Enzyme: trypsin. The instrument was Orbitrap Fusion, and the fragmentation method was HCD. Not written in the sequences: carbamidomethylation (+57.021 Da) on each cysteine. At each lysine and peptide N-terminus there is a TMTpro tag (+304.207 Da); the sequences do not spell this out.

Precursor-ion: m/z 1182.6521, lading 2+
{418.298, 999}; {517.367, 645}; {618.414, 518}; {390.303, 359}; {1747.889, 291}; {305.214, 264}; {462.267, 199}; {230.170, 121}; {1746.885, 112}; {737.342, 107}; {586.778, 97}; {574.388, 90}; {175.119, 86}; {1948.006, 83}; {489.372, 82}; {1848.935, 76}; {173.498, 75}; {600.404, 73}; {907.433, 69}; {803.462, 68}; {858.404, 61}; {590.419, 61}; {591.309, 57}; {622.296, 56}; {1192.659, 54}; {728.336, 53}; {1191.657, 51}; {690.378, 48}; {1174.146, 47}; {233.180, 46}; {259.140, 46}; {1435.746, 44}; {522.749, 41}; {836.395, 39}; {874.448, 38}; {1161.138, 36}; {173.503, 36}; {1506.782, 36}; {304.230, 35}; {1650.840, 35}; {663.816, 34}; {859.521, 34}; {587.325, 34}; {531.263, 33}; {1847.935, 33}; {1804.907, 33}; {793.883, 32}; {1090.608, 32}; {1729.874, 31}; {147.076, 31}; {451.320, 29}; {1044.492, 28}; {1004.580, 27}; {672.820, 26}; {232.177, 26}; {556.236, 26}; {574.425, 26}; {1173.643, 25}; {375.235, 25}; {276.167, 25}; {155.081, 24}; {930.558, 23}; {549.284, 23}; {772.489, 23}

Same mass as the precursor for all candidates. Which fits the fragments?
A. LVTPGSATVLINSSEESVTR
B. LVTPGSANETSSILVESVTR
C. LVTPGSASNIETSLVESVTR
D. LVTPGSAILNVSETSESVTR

B, LVTPGSANETSSILVESVTR.

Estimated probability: 0.99
Assignments: 155.081: internal PG, 175.119: y1, 259.140: y2-NH3, 276.167: y2, 305.214: intact tag, 375.235: y3, 390.303: a1, 418.298: b1, 462.267: y4, 489.372: a2, 517.367: b2, 556.236: internal PGSANE, 587.325: y11-H2O 2+, 590.419: a3, 591.309: y5, 600.404: b3-H2O, 618.414: b3, 690.378: y6, 772.489: b5, 803.462: y7, 859.521: b6, 930.558: b7, 1090.608: y10, 1173.643: b9, 1174.146: parent-NH3 2+, 1191.657: y11, 1192.659: y11 M+1, 1729.874: y17-NH3, 1746.885: y17, 1847.935: y18